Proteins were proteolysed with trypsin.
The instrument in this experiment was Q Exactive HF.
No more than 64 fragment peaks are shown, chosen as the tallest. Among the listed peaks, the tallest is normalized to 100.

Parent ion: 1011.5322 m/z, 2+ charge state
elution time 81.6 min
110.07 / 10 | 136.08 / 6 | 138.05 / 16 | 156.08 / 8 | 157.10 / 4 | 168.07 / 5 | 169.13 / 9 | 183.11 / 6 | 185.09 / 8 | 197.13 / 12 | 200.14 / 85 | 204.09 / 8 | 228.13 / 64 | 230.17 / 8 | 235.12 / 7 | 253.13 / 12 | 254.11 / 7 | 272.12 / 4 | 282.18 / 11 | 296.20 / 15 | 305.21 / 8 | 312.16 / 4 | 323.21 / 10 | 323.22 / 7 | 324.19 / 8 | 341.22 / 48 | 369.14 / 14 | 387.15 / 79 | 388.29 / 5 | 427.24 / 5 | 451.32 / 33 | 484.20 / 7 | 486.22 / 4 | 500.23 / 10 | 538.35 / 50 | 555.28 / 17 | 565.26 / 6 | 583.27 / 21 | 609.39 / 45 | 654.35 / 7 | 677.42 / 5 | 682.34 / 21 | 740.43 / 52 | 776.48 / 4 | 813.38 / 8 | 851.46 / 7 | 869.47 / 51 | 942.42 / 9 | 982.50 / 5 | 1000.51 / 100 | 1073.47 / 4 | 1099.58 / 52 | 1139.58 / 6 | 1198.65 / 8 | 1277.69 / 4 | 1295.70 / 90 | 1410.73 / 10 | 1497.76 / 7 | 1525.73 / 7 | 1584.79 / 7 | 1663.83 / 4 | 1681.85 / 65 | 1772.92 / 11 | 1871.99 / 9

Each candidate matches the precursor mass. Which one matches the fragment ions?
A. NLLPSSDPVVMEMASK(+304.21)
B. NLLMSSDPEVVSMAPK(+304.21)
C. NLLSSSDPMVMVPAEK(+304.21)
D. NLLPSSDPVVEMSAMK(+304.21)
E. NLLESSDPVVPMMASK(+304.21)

A - NLLPSSDPVVMEMASK(+304.21). Matched b and y ions: 15 for A, 4 for B, 4 for C, 12 for D and 7 for E.

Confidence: secure, 99%
Peaks accounted for:
y1 +K(+304.21) 451.32
y2 +S 538.35
y3 +A 609.39
y4 +M 740.43
y5 +E 869.47
y6 +M 1000.51
y7 +V 1099.58
y8 +V 1198.65
y9 +P 1295.70
y10 +D 1410.73
y11 +S 1497.76
y12 +S 1584.79
y13 +P 1681.85
b2 +NL 228.13
b3 +L 341.22
y5-H2O 851.46
y6-H2O 982.50
y9-H2O 1277.69
y13-H2O 1663.83
b3-H2O 323.21
b3-NH3 324.19
a2 200.14
internal PS-CO 157.10
internal PV-CO 169.13
internal PS 185.09
internal PV 197.13
internal PSS-H2O 254.11
internal PSS 272.12
internal PVV 296.20
internal DPV 312.16
internal PSSD 387.15
internal PVVM 427.24
internal PSSDP 484.20
internal PSSDPV 583.27
whole tag 305.21